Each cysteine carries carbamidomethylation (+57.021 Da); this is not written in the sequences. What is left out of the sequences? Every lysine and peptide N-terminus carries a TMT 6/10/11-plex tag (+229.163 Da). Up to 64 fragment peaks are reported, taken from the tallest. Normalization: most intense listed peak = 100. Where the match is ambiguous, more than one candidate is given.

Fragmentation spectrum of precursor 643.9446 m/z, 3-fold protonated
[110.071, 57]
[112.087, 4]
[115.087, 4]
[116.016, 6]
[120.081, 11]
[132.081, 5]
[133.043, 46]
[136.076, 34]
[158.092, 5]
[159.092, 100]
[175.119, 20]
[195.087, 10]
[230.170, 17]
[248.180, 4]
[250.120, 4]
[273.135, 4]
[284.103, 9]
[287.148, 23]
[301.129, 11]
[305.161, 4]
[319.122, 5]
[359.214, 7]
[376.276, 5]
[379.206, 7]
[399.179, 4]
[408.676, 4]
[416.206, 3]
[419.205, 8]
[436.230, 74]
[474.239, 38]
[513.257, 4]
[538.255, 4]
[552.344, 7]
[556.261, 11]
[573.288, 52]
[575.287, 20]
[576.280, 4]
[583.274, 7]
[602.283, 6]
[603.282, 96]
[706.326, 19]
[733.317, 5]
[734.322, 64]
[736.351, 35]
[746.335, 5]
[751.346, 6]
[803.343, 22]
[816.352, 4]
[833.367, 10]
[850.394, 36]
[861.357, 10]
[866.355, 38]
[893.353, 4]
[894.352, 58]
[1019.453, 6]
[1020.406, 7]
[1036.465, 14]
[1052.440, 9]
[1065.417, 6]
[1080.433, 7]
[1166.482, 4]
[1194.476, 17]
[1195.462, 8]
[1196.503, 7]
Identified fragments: 175.12 [y1 +R], 379.21 [y3 +GF], 436.23 [y4 +G], 573.29 [y5 +H], 287.15 [y5++], 736.35 [y6 +Y], 850.39 [y7 +N], 1036.47 [y8 +W], 1196.50 [y9 +C], 359.21 [b1 +E], 474.24 [b2 +D], 603.28 [b3 +E], 734.32 [b4 +M], 894.35 [b5 +C], 1080.43 [b6 +W], 1194.48 [b7 +N], 158.09 [y1-NH3], 305.16 [y2-NH3], 419.21 [y4-NH3], 556.26 [y5-NH3], 833.37 [y7-NH3], 1019.45 [y8-NH3], 575.29 [a3], 706.33 [a4], 866.36 [a5], 1052.44 [a6], 1166.48 [a7], 195.09 [internal HG], 273.14 [internal WN-CO], 301.13 [internal WN], 399.18 [internal HGGF], 110.07 [imm(H)], 112.09 [imm(R-NH3)], 120.08 [imm(F)], 133.04 [imm(C(cam))], 136.08 [imm(Y)], 159.09 [imm(W)], 230.17 [tag ion]
Rank 1: EDEMCWNYHGGFR
Conf.: high
Theoretical neutral mass: 1928.8137 Da
Error: -0.9 ppm
Protein's organism: Homo sapiens
Observed mass: 1928.812 Da
Order not shown by the fragments: G11-F12

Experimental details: The sample analysed here came from Homo sapiens. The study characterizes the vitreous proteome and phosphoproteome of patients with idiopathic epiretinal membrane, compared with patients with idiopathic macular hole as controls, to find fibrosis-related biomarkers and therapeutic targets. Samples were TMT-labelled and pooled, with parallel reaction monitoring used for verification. Sample conditions: material: vitreous humor. The protease here was trypsin. The peptide ions were fragmented by HCD; the mass spectrometer was Orbitrap Exploris 480.